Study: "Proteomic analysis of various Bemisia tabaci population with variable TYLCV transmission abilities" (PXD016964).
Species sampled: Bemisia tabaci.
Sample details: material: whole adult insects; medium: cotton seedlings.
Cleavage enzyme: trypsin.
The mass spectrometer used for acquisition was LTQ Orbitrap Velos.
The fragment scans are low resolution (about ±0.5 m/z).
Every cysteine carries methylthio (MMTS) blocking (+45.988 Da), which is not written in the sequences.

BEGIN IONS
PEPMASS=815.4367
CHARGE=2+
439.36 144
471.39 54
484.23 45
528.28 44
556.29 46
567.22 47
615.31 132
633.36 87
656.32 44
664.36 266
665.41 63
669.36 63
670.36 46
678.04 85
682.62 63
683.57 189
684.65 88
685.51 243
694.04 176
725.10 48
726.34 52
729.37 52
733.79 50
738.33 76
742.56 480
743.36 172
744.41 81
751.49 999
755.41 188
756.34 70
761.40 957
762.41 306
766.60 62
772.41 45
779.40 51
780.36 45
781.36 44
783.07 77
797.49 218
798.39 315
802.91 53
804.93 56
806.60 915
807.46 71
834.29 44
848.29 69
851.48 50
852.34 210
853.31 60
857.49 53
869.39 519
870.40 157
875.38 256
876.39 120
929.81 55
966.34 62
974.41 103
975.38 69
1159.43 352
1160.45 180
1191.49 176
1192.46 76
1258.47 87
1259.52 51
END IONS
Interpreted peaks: 439.36 is y3 +YEK | 567.22 is y4 +K | 664.36 is y5 +P | 761.40 is y6 +P | 875.38 is y7 +N | 974.41 is y8 +V | 1159.43 is y10 +GQ | 1258.47 is y11 +V | 694.04 is y12²⁺ +Q | 751.49 is y13²⁺ +D | 471.39 is b4 | 528.28 is b5 +G | 656.32 is b6 +Q | 755.41 is b7 +V | 869.39 is b8 +N | 966.34 is b9 +P | 1191.49 is b11 +PK | 678.04 is b12²⁺ +Y | 857.49 is y7-H2O | 738.33 is b7-NH3 | 851.48 is b8-H2O | 852.34 is b8-NH3 | 742.56 is b13²⁺ or y13-H2O²⁺ | 806.60 is prec-H2O²⁺ | 665.41 is y5 M+1 | 756.34 is b7 M+1 | 762.41 is y6 M+1 | 853.31 is b8-NH3 M+1 | 870.40 is b8 M+1 | 876.39 is y7 M+1 | 975.38 is y8 M+1 | 1160.45 is y10 M+1 | 1192.46 is b11 M+1 | 1259.52 is y11 M+1
Top hit: KDQVGQVNPPKYEK
Match confidence: almost certain
Chemical formula: C72H116N20O23 | Precursor mass error: +4.1 ppm | Intensity explained: 74% | Backbone bonds with an ion: 12 of 13 | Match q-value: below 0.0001 | Organism: Bemisia tabaci | Observed mass: 1628.859 Da | Stretches of unproven order: E13-K14